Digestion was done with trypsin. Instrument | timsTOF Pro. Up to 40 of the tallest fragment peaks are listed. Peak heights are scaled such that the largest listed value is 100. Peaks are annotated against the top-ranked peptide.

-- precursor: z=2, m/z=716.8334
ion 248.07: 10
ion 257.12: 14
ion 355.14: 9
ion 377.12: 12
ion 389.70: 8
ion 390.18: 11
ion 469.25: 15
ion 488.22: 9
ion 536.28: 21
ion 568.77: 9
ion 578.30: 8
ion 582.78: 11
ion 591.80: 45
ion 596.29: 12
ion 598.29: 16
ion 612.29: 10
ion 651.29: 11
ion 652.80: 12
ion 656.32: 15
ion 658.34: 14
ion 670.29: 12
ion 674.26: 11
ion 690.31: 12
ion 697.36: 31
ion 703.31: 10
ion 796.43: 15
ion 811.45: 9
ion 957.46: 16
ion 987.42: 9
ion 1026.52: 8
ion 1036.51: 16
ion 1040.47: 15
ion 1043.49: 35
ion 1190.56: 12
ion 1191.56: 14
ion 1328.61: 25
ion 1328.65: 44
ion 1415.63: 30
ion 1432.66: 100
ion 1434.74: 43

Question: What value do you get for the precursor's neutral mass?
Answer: 1431.652 Da, the result of (m/z minus 1.00728) times 2.

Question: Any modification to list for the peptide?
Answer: Modified: yes (carbamidomethylation on C5).

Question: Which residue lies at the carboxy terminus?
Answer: Lysine (K)

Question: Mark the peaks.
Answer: 469.25 = y4, 598.29 = y5, 697.36 = y6, 796.43 = y7, 1043.49 = y9, 1190.56 = y10, 390.18 = b3, 651.29 = y11-NH3 2+, 1432.66 = precursor, 1191.56 = y10 M+1

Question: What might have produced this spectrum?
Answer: NQFSC[Carbamidomethyl]VVEHQGK (prob. 0.99)

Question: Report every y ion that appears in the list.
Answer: y4, y5, y6, y7, y9 and y10.

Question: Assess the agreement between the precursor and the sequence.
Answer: The expected m/z is 716.8355, making the error -3.0 ppm.